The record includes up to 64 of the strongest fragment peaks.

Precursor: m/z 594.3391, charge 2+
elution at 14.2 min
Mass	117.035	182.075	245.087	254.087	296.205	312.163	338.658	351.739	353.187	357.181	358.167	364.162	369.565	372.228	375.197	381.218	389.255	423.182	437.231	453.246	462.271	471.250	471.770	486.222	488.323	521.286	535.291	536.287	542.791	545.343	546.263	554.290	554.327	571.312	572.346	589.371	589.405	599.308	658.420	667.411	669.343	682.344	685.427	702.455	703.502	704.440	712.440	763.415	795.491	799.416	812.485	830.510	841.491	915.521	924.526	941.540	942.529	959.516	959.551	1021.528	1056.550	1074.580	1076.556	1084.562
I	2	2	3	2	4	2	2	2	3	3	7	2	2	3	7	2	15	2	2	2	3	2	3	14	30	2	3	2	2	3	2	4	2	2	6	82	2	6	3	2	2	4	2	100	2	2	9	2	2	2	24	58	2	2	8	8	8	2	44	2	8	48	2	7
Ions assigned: 389.26 = y3+ | 488.32 = y4+ | 589.37 = y5+ | 702.46 = y6+ | 830.51 = y7+ | 959.55 = y8+ | 1074.58 = y9+ | 358.17 = b3+ | 486.22 = b4+ | 599.31 = b5+ | 799.42 = b7+ | 372.23 = y3-NH3+ | 572.35 = y5-NH3+ | 685.43 = y6-NH3+ | 812.49 = y7-H2O+ | 941.54 = y8-H2O+ | 942.53 = y8-NH3+ | 471.77 = y8-NH3++ | 1056.55 = y9-H2O+ | 682.34 = b6-H2O+ | 571.31 = a5+
Hits:
1) LDEQLTVLTR, probability 99%
Chemical formula: C51H90N14O18; Calculated mass: 1186.6558 Da; Precursor mass error: +6.6 ppm; Matched intensity: 80%; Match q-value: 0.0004; Measured neutral mass: 1186.664 Da; Residues the ladder does not order: L8-R10

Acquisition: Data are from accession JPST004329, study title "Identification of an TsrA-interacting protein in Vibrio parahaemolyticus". The study asks how the small protein TsrA represses the type III secretion system 2 regulator VtrB in Vibrio parahaemolyticus. His-tagged TsrA on Ni-NTA beads was incubated with bacterial lysate, and a co-purifying band of about 17 kDa was cut from an SDS-PAGE gel and identified by LC-MS/MS. Digestion enzyme: trypsin.